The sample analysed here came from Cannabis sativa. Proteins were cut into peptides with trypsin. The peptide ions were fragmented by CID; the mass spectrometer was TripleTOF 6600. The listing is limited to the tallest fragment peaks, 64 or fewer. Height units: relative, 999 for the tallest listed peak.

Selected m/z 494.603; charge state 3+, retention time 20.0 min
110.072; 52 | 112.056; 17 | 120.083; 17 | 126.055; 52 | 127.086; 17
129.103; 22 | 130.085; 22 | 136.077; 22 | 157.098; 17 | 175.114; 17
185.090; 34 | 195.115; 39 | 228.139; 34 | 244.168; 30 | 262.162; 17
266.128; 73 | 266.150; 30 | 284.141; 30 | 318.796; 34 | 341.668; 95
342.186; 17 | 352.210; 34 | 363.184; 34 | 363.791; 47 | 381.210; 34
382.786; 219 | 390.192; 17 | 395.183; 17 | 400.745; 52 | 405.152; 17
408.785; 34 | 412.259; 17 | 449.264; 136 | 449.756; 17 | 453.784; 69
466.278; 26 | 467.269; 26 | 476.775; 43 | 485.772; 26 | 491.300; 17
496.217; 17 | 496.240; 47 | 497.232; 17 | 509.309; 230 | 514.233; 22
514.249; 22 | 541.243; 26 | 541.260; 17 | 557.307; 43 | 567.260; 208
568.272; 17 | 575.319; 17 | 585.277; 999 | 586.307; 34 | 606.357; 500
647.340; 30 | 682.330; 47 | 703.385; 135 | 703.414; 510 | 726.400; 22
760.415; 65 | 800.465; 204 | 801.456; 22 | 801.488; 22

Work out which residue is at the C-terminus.
K, that is, lysine.

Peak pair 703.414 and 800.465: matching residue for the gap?
Observed difference: 97.051. Matching residue: proline (P). Residue mass: 97.053.

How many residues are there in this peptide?
The peptide has 14 residues.

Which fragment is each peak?
y2+ +PK (244.17); y4+ +PA (412.26); y5+ +P (509.31); y6+ +P (606.36); y7+ +P (703.41); y7++ (352.21); y8+ +P (800.47); y9++ +P (449.26); b2+ +HQ (266.13); b4+ +FT (514.23); b5+ +A (585.28); b6+ +P (682.33); b6++ (341.67); b7++ +P (390.19); y1-H2O+ (129.10); y1-NH3+ (130.09); b3-H2O+ (395.18); b4-H2O+ (496.24); b5-H2O+ (567.26); b5-H2O++ (284.14); internal PP (195.12); internal APP (266.15); internal PPPPPA (557.31); imm. H (110.07); imm. F (120.08)

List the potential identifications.
HQFTAPPPPPPAPK, probability 99%

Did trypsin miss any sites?
Zero.

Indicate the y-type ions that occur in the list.
y2, y4, y5, y6, y7, y8 and y9.

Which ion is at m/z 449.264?
The ion y9++ gives the peak at m/z 449.264; it corresponds to the last 9 residues (PPPPPPAPK), charge 2+.

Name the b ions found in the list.
b2, b4, b5, b6 and b7.